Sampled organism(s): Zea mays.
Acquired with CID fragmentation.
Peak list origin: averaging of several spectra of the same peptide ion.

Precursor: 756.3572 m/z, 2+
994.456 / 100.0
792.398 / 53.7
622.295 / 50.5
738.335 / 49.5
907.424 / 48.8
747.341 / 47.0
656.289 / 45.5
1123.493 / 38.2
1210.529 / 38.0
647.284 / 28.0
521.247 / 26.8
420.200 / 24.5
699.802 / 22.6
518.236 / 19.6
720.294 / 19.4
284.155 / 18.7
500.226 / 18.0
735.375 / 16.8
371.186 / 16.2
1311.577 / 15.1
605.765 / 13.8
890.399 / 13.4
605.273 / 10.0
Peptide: LSTSESDGLTTSADK
Reliability: 99%
Also possible: none
Elemental formula: C60H102N16O29 | Share of listed intensity explained: 93% | Bonds covered: 11 of 14 | Residues the ladder does not order: S12-K15
Labelled peaks:
994.456 / 100.0 = y10+
792.398 / 53.7 = y8+
622.295 / 50.5 = y6+
738.335 / 49.5 = unassigned
907.424 / 48.8 = y9+
747.341 / 47.0 = precursor-H2O++
656.289 / 45.5 = y13++
1123.493 / 38.2 = y11+
1210.529 / 38.0 = y12+
647.284 / 28.0 = y13-H2O++
521.247 / 26.8 = y5+
420.200 / 24.5 = y4+
699.802 / 22.6 = y14++
518.236 / 19.6 = b5+
720.294 / 19.4 = b7+
284.155 / 18.7 = b3-H2O+
500.226 / 18.0 = b5-H2O+
735.375 / 16.8 = y7+
371.186 / 16.2 = b4-H2O+
1311.577 / 15.1 = y13+
605.765 / 13.8 = y12++
890.399 / 13.4 = b9+
605.273 / 10.0 = b6+